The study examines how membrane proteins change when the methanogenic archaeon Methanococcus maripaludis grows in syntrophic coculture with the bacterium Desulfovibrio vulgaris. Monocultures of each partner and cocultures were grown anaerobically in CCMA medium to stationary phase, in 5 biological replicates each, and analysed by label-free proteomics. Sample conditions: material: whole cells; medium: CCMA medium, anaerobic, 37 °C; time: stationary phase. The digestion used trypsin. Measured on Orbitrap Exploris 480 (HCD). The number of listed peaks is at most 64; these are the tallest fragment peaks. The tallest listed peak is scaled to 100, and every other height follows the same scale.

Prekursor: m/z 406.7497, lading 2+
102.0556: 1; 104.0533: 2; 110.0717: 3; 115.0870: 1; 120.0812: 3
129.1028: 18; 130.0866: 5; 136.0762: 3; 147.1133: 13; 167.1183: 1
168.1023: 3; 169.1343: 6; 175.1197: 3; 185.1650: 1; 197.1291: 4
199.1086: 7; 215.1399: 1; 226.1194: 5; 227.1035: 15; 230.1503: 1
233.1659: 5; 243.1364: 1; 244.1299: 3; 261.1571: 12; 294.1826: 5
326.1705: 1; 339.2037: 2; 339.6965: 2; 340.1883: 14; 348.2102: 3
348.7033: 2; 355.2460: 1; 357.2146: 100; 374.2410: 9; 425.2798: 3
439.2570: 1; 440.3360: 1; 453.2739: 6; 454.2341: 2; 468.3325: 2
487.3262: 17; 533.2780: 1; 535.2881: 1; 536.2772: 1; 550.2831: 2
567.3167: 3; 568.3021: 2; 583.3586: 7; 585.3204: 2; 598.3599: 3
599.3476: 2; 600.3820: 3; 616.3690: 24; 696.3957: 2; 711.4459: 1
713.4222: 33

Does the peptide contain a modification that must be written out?
No reportable modification.

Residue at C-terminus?
Lysine, i.e. K.

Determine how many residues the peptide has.
Residues: 7.

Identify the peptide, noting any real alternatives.
VPEIINK
P(correct): 99%

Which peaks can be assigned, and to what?
immonium E at 102.0556, y1-H2O+ at 129.1028, y1-NH3+ at 130.0866, y1+ at 147.1133, a2+ at 169.1343, b2+ at 197.1291, int PE-CO at 199.1086, int EI-CO at 215.1399, int PE at 227.1035, int EI at 243.1364, y2-NH3+ at 244.1299, y2+ at 261.1571, b3+ at 326.1705, int PEI at 340.1883, y6-H2O++ at 348.2102, y6-NH3++ at 348.7033, y6++ at 357.2146, y3+ at 374.2410, b4+ at 439.2570, int PEII at 453.2739, y4+ at 487.3262, int PEIIN at 567.3167, y5-H2O+ at 598.3599, y5-NH3+ at 599.3476, y5+ at 616.3690, y6-NH3+ at 696.3957, y6+ at 713.4222

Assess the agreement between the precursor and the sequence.
The theoretical value, m/z 406.7475, yields a relative error of +5.5 ppm.

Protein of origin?
A-type ATP synthase subunit A (atpA, Q6LYE7, Methanococcus maripaludis), residues 570 to 576.